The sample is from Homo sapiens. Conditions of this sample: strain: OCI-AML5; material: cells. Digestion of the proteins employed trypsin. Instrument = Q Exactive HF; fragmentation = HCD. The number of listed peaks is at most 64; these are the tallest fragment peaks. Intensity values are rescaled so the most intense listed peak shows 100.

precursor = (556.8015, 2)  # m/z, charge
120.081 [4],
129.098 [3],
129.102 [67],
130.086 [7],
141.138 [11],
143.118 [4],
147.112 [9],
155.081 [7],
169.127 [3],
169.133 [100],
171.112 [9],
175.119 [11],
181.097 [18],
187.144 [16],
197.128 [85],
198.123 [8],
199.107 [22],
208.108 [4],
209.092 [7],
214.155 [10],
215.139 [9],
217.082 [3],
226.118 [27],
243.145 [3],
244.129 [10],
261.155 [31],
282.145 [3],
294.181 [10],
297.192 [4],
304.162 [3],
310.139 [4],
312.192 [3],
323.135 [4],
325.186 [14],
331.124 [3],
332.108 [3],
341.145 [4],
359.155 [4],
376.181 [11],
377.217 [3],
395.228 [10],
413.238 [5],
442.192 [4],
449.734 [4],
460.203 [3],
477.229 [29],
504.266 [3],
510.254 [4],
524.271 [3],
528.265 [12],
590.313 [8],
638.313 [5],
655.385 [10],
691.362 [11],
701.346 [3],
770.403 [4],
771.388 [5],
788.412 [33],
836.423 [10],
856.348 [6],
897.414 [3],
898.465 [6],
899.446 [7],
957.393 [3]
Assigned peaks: 147.112 is y1 +K, 261.155 is y2 +N, 376.181 is y3 +D, 477.229 is y4 +T, 590.313 is y5 +I, 691.362 is y6 +T, 788.412 is y7 +P, 197.128 is b2 +(+26)-VA, 325.186 is b3 +Q, 129.102 is y1-18, 130.086 is y1-17, 243.145 is y2-18, 244.129 is y2-17, 359.155 is y3-17, 460.203 is y4-17, 770.403 is y7-18, 771.388 is y7-17, 898.465 is y8-18, 899.446 is y8-17, 449.734 is y8-18^2, 169.133 is a2, 297.192 is a3, 171.112 is int PT-28, 181.097 is int PT-18, 187.144 is int TI-28, 198.123 is int QP-28, 199.107 is int PT, 215.139 is int TI, 217.082 is int TD, 226.118 is int QP, 294.181 is int PTI-18, 312.192 is int PTI, 331.124 is int TDN, 413.238 is int PTIT, 528.265 is int PTITD
Proposed sequence: (+26)-VAQPTITDNK
ID confidence: 85%
Not ruled out: -
Modified residues: an acetaldehyde adduct on the N-terminus
Calculated monoisotopic mass: 1111.5873 Da
Precursor error: +1.0 ppm
Matched intensity: 80%
Cleavages seen: 8 of 9
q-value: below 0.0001
Precursor neutral mass: 1111.588 Da